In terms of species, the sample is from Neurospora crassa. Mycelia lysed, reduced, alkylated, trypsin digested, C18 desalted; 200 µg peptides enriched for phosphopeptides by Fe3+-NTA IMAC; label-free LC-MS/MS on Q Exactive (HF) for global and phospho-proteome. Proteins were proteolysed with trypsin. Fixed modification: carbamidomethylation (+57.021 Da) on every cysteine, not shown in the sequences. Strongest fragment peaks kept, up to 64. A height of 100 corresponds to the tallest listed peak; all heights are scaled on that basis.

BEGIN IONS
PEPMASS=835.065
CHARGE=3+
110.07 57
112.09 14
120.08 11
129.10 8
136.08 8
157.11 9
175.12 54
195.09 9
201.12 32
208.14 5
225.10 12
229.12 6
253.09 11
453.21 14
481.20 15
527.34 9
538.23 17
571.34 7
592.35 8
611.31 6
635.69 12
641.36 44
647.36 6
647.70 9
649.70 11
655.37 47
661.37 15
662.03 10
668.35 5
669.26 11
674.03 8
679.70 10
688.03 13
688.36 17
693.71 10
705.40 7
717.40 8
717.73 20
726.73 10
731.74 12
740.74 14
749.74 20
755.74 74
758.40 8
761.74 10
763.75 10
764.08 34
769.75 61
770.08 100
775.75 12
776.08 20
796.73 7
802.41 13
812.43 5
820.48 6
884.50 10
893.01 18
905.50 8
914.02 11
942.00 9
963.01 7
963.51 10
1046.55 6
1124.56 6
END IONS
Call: DIDHGMISVRPPS[Phospho]RPAS[Phospho]PVRR, probability 0.85
Mods: phosphorylation on S13 and phosphorylation on S17; Elemental formula: C99H169N35O35P2S; Share of listed intensity explained: 27%; Protein: DUF8035 domain-containing protein (NCU00627, Q7SI25); Residues: 217-237
Peak labels:
ion	m/z
imm(H)	110.07
y1	175.12
a2	201.12
b5	538.23
b4	481.20
imm(R-NH3)	112.09
a4	453.21
precursor-H3PO4^3	802.41
b6	669.26
y17-H3PO4^2+i	963.51
y1-H2O	157.11
y4	527.34
y17-H3PO4^2	963.01
y20^3	796.73
b2	229.12
b10	1124.56
b11^2	611.31
y14-H3PO4^2	812.43